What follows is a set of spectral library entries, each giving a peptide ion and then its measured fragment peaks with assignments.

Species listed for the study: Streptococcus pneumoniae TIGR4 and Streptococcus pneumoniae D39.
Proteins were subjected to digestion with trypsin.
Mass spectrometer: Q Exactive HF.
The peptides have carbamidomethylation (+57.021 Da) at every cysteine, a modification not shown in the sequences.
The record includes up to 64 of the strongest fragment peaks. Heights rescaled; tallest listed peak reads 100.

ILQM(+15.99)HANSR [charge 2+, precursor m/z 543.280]
mz 84.061 rel 21, mz 86.097 rel 100 id immonium L/I, mz 101.070 rel 30 id immonium Q
mz 110.071 rel 9 id immonium H, mz 112.087 rel 5 id immonium R-17, mz 115.088 rel 3
mz 129.097 rel 19, mz 131.118 rel 6, mz 147.113 rel 4
mz 158.092 rel 5 id y1-17, mz 175.119 rel 19 id y1, mz 195.077 rel 4
mz 199.180 rel 60 id a2, mz 212.104 rel 6, mz 221.104 rel 3
mz 221.827 rel 4, mz 227.176 rel 16 id b2, mz 242.151 rel 12 id int. LQ
mz 245.126 rel 6 id y2-17, mz 262.151 rel 48 id y2, mz 263.150 rel 4
mz 276.102 rel 3 id int. QM(+15.99), mz 292.649 rel 16 id y5^2+, mz 293.143 rel 8
mz 332.134 rel 4, mz 334.166 rel 6 id y6-64^2+, mz 355.233 rel 12 id b3
mz 359.167 rel 4 id y3-17, mz 366.164 rel 7 id y6^2+, mz 376.191 rel 15 id y3
mz 377.178 rel 9, mz 380.675 rel 4, mz 381.165 rel 3
mz 389.189 rel 14, mz 389.682 rel 34, mz 398.201 rel 5
mz 398.691 rel 6, mz 417.180 rel 4, mz 421.187 rel 17 id y7-18^2+
mz 421.683 rel 29 id y7-17^2+, mz 430.200 rel 5 id y7^2+, mz 437.214 rel 7
mz 446.223 rel 4, mz 447.231 rel 36 id y4, mz 448.228 rel 9
mz 454.738 rel 14 id y8-64^2+, mz 455.233 rel 12, mz 460.219 rel 3
mz 469.220 rel 4, mz 469.724 rel 5, mz 486.736 rel 16 id y8^2+
mz 487.230 rel 7, mz 499.292 rel 10, mz 511.276 rel 9
mz 567.260 rel 3 id y5-17, mz 584.290 rel 42 id y5, mz 667.324 rel 30 id y6-64
mz 669.334 rel 4, mz 731.318 rel 15 id y6, mz 778.336 rel 8
mz 795.386 rel 23 id y7-64, mz 796.369 rel 9, mz 859.372 rel 4 id y7
mz 860.386 rel 5
Certainty: secure, 99%